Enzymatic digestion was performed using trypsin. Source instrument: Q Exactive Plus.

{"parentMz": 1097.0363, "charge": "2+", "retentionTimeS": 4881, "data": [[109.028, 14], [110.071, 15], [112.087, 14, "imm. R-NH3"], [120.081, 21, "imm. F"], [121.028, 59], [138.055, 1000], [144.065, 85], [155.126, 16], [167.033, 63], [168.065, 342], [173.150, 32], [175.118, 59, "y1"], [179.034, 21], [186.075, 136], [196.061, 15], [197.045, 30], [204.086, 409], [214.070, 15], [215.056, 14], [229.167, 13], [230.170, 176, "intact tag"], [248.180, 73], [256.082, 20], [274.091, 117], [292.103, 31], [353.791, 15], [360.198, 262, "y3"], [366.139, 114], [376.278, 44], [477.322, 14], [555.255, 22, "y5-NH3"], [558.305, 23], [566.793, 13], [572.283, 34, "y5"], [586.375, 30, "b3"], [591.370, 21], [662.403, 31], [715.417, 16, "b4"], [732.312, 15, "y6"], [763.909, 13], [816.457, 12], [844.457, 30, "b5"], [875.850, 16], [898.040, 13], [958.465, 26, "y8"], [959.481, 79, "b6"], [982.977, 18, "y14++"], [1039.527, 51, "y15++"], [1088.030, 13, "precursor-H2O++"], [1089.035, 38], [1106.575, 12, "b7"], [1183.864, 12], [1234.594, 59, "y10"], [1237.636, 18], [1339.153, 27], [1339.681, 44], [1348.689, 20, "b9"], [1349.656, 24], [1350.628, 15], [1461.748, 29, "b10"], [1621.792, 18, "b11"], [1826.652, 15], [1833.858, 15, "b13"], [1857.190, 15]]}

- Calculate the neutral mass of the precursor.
  The expression (m/z − 1.00728) × 2 evaluates to 2192.058 Da.

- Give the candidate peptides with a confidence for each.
  DLK[TMT6plex]EEDFELLC[Carbamidomethyl]PDGQR (confident, 99%)

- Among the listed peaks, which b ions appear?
  b3, b4, b5, b6, b7, b9, b10, b11 and b13.